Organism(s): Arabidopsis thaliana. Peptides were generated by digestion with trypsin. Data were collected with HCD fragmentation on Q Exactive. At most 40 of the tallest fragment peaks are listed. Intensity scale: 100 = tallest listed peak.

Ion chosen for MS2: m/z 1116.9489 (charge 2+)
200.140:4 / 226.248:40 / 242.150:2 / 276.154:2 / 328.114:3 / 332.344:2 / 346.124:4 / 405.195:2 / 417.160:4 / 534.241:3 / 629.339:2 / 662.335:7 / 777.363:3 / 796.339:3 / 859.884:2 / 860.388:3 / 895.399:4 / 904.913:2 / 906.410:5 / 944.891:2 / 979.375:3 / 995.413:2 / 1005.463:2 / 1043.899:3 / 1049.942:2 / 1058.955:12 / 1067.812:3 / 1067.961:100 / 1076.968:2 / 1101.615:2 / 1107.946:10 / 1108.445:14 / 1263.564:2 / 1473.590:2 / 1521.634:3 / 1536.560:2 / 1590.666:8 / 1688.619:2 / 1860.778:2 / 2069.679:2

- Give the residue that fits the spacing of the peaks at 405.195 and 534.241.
  The match is glutamate (E): gap 129.046, residue mass 129.043.

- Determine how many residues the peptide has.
  Length: 18 residues.

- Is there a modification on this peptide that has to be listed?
  Yes, the following: phosphorylation on S6.

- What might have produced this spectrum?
  - DTEAKS(ph)EEEEVEDKEEEK | 99%

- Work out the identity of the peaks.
  1067.961: precursor-98^2+, 1108.445: precursor-17^2+, 1107.946: precursor-18^2+, 1590.666: y13-98, 662.335: y5, 906.410: y7, 417.160: b4, 346.124: b3, 200.140: internal AK, 895.399: y15-98^2+, 328.114: b3-18, 1043.899: b17^2+, 534.241: y4, 777.363: y6, 1521.634: y12, 979.375: b16^2+, 860.388: y14-98^2+ M+1, 1473.590: b13-98, 276.154: y2, 1263.564: y10, 1688.619: y13, 405.195: y3, 859.884: y14-98^2+, 1005.463: y8

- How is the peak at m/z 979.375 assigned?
  For m/z 979.375, the assignment is b16^2+: the first 16 residues (DTEAKSEEEEVEDKEE), charge 2+.